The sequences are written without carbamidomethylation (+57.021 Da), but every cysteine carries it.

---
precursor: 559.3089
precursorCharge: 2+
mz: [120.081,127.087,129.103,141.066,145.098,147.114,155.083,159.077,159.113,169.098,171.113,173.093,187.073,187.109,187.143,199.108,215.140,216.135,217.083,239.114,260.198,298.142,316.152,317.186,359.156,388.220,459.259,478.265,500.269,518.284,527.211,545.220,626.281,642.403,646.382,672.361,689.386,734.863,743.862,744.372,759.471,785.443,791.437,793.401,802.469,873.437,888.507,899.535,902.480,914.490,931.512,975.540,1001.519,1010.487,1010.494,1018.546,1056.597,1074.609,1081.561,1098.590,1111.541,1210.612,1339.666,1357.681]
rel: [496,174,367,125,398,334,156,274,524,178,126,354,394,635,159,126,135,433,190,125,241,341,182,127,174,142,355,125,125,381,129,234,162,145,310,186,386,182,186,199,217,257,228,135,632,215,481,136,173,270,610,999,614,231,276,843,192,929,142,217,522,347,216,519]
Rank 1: VSELK(carb)EELK (fairly high, 90%)
Mods: carbamylation on K5; Molecular formula: C48H84N12O18; Monoisotopic mass: 1116.6027 Da; Backbone bonds with an ion: 7 of 8; Stretches of unproven order: none
Marked peaks: y1 147.114 | y2 260.198 | y4 518.284 | y5 689.386 | y6 802.469 | y7 931.512 | y8 1018.546 | b2 187.109 | b3 316.152 | y1-H2O 129.103 | y4-H2O 500.269 | y5-NH3 672.361 | y6-NH3 785.443 | y7-NH3 914.490 | y8-NH3 1001.519 | b2-H2O 169.098 | b3-H2O 298.142 | a2 159.113

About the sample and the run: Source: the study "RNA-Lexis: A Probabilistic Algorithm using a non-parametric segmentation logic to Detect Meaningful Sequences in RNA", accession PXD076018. The origin of the sample is Homo sapiens. Proteins were digested with trypsin. What were the spectra measured on? Orbitrap Exploris 480. These are deconvoluted peaks, so an ion of higher charge, the precursor included, can appear at its 1+ m/z.